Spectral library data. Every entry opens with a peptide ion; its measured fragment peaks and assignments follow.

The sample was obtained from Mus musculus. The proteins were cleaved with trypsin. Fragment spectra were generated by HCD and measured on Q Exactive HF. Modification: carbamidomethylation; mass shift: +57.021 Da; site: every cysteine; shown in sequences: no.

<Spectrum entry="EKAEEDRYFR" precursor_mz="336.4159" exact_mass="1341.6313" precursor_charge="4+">
<Mz>110.072 112.087 115.087 116.071 119.050 120.081 129.103 130.050 130.087 136.076 139.087 147.113 155.118 157.134 158.093 159.092 162.092 165.102 170.060 175.119 181.098 190.098 195.077 195.113 199.108 207.113 216.135 222.124 223.108 228.134 231.113 232.141 234.145 240.135 247.108 255.109 259.140 283.144 283.177 293.161 305.161 311.172 312.666 321.180 322.188 378.693 381.213 383.168 395.205 434.210 439.230 443.215 446.236 485.251 487.299 489.726 494.201 498.731 526.263 543.254 558.337 559.319 573.336 574.339</Mz>
<ab>76 93 71 72 43 1000 741 57 96 438 45 118 63 39 150 40 54 38 39 502 32 34 35 52 44 81 55 189 38 88 59 104 190 228 155 58 48 36 36 189 59 231 43 208 234 148 82 64 91 154 154 104 52 227 47 80 76 47 305 37 55 45 41 70</ab>
<ion>"" "imm. R-17" "" "" "" "imm. F" "" "" "" "imm. Y" "" "" "" "" "y1-17" "" "" "" "" "y1" "" "" "" "" "" "" "" "" "" "" "" "" "" "b2-18" "" "" "" "" "" "" "y2-17" "b3-18" "y4-17(2+)" "y4(2+)" "y2" "y5(2+)" "" "" "" "y6-18(2+)" "" "y6(2+)" "" "y3" "" "" "" "y7-18(2+)" "" "y8(2+)" "" "" "" ""</ion>
</Spectrum>
P(correct): 99%